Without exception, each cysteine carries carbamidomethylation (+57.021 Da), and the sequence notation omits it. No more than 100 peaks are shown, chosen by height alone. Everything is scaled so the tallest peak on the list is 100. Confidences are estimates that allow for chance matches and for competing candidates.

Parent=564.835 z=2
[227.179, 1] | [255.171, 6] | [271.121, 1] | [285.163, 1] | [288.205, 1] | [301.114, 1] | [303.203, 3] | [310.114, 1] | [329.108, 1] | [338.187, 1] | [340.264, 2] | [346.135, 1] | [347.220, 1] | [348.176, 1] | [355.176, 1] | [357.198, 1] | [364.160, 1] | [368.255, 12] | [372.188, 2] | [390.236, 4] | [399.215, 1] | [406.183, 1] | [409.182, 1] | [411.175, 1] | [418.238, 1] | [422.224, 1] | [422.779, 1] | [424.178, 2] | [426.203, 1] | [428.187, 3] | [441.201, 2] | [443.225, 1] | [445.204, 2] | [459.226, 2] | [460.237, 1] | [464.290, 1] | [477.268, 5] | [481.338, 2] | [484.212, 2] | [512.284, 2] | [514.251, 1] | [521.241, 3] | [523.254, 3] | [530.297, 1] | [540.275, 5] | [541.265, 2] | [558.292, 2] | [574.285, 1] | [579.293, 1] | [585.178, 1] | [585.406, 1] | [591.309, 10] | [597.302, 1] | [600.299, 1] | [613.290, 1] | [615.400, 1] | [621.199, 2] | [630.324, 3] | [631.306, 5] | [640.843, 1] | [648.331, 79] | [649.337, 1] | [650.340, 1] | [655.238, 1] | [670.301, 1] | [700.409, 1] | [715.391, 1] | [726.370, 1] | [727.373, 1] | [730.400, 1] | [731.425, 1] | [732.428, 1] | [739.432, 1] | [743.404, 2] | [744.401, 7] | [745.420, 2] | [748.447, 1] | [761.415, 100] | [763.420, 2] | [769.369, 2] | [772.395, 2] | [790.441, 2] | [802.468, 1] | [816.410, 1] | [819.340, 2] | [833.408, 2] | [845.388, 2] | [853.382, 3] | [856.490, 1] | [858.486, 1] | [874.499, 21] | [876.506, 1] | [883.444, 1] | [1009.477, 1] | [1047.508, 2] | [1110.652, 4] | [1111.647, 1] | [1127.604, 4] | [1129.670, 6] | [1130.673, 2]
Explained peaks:
303.203	y3
390.236	y4
477.268	y5
591.309	y6
648.331	y7
761.415	y8
874.499	y9
255.171	b2
368.255	b3
481.338	b4
739.432	b7
460.237	y5-17
574.285	y6-17
630.324	y7-18
631.306	y7-17
743.404	y8-18
856.490	y9-18
346.135	int. GNSS
372.188	int. IGNS
649.337	y7 isotope
650.340	y7 2nd isotope
Matches:
#1 [+27.9949]-LLLIGNSSVGK (prob. 0.40)
#2 [+27.9949]-ILIIGNSSVGK (prob. 0.40)
#3 [+27.9949]-LLIIGNSSVGK (prob. 0.10)
These differ only by I and L, which have the same mass.
Neutral mass: 1127.655 Da

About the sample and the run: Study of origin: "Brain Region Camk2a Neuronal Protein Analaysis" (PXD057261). Biological source: Mus musculus. Conditions of this sample: extract: BONCAT-labelled protein enrichment (DBCO beads). Proteins were digested with trypsin. Spectra from timsTOF Pro.